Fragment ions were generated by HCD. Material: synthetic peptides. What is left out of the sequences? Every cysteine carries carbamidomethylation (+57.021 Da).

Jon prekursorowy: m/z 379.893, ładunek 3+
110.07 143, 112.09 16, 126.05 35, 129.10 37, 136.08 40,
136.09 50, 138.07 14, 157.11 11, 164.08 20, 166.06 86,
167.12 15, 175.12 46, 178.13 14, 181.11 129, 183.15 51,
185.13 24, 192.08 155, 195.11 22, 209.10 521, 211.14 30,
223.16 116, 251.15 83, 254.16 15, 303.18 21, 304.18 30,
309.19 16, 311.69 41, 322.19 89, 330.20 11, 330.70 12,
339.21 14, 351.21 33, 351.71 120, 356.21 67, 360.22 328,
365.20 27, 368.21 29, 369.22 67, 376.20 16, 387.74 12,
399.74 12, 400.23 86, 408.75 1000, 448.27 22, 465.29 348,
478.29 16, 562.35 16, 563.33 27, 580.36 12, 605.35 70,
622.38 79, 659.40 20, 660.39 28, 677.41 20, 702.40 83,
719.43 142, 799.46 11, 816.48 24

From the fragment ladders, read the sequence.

From precursor m/z 379.893 and charge 3+, the neutral mass comes to 1136.657 Da.

We read the y series from the C-terminus, starting from water plus a proton (19.018):
y1 175.12: +156.10 = R
y3 369.22: +194.10 = a gap that could be G + H, or P + P
y5 622.38: +253.16 = a gap that could be P + R
y6 719.43: +97.05 = P
y7 816.48: +97.05 = P
From the last y ion up to MH+: 321.18 = a gap of unknown composition

b series, N-terminal end first, starting from the mass of a proton (1.007):
b2 209.10: +208.09 = a gap that could be A + H
b3 322.19: +113.09 = L/I

The steps fix [208.09 Da]LPP[253.16 Da][194.10 Da]R, where a mass stands for residues that they leave open. L stands for leucine or isoleucine, which have the same mass.

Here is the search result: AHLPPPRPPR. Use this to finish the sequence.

AH weighs 208.096, for the gap of 208.09.
PR weighs 253.154, for the gap of 253.16.
PP weighs 194.106, for the gap of 194.10.
Its calculated mass is 1136.657 Da, and the precursor gives 1136.657.

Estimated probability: 99%
What each peak is:
imm H 110.07
imm R-NH3 112.09
y1-H2O 157.11
internal PP-CO 167.12
y1 175.12
a2 181.11
internal LP-CO 183.15
internal PP 195.11
b2 209.10
internal LP 211.14
internal HL-CO 223.16
internal HL 251.15
y2-H2O 254.16
y5-NH3²⁺ 303.18
b3-H2O 304.18
y5²⁺ 311.69
b3 322.19
y3-H2O 351.21
y6-NH3²⁺ 351.71
y9³⁺ 356.21
y6²⁺ 360.22
y3 369.22
y7-NH3²⁺ 400.23
y7²⁺ 408.75
internal PPPR 448.27
y8²⁺ 465.29
y5-NH3 605.35
y5 622.38
y6-NH3 702.40
y6 719.43
y7-NH3 799.46
y7 816.48